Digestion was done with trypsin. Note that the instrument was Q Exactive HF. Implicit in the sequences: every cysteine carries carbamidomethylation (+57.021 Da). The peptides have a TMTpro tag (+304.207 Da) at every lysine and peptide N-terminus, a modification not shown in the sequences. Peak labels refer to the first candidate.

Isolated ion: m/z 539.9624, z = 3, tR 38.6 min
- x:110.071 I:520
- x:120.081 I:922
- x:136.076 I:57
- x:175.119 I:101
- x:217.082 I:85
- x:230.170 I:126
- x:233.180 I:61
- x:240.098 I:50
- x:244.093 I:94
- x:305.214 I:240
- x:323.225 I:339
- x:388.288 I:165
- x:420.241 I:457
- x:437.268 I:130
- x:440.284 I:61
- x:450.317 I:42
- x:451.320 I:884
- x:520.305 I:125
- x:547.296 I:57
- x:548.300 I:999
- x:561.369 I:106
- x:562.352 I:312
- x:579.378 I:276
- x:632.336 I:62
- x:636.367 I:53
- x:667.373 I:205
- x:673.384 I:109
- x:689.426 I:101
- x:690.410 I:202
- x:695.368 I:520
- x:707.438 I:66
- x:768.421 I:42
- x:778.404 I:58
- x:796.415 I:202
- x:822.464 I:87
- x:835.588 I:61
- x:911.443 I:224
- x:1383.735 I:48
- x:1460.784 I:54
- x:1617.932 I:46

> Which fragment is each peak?
451.32: y1, 579.38: y2, 707.44: y3, 822.46: y4, 420.24: b1, 548.30: b2, 695.37: b3, 796.42: b4, 911.44: b5, 561.37: y2-H2O, 562.35: y2-NH3, 689.43: y3-H2O, 690.41: y3-NH3, 778.40: b4-H2O, 520.31: a2, 667.37: a3, 768.42: a4, 217.08: TD internal, 244.09: DQ internal, 120.08: immonium F, 305.21: intact tag

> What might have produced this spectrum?
DQFTDQQK
Assignment confidence: 99%

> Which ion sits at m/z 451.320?
Ion y1 is the peak at m/z 451.320: the last residue (K), charge 1+.

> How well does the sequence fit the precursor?
Referenced to the computed m/z of 539.9625, the error is -0.1 ppm.

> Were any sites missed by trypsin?
No.